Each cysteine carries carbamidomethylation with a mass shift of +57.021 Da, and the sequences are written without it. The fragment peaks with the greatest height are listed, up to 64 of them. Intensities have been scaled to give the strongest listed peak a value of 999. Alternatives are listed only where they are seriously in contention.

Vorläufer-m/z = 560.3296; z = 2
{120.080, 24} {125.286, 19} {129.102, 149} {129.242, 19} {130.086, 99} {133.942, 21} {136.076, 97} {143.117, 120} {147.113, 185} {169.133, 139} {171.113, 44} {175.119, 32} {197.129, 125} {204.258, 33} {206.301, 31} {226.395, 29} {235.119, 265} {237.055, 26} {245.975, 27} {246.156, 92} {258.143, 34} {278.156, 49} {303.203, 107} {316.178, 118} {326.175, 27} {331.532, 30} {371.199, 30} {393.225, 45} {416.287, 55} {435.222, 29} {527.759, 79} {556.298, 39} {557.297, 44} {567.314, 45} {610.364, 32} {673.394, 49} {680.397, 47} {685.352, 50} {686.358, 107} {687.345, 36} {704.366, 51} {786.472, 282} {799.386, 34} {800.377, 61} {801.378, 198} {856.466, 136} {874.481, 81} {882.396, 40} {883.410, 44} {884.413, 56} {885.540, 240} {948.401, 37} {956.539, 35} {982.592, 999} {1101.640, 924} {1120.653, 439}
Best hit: HPVLQELGVK, 99%
Modifications: none
Precursor mass error: -0.1 ppm
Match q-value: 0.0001
Source protein: protein kinase C (LOC113491871, A0A7E5V9B5)
Protein positions: 14-23
Measured neutral mass: 1118.645 Da
Order not fixed by the main ion series: Q5-E6
Labelled peaks:
- y1+, 147.113
- y3+, 303.203
- y4+, 416.287
- y6+, 673.394
- y7+, 786.472
- y8+, 885.540
- y9+, 982.592
- b2+, 235.119
- b6+, 704.366
- b8+, 874.481
- y1-H2O+, 129.102
- y1-NH3+, 130.086
- b3-H2O+, 316.178
- b6-H2O+, 686.358
- b6-NH3+, 687.345
- b8-H2O+, 856.466
- internal LG-CO, 143.117
- internal PV-CO, 169.133
- internal LG, 171.113
- internal PV, 197.129
- internal PVLQE, 567.314
- internal PVLQEL, 680.397

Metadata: Species in the dataset: Spodoptera frugiperda and Trichoplusia ni. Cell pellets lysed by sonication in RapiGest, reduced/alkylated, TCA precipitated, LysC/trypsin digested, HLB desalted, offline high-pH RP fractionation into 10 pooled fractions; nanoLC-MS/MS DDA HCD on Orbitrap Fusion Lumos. Conditions of this sample: strain: High Five; material: cells; extract: tryptic peptides, high pH reversed-phase prefractionated; method: MaxQuant Andromeda peak list, HCD FTMS. The proteins had been digested by trypsin. The software merged each recognised isotope cluster into one peak at charge 1.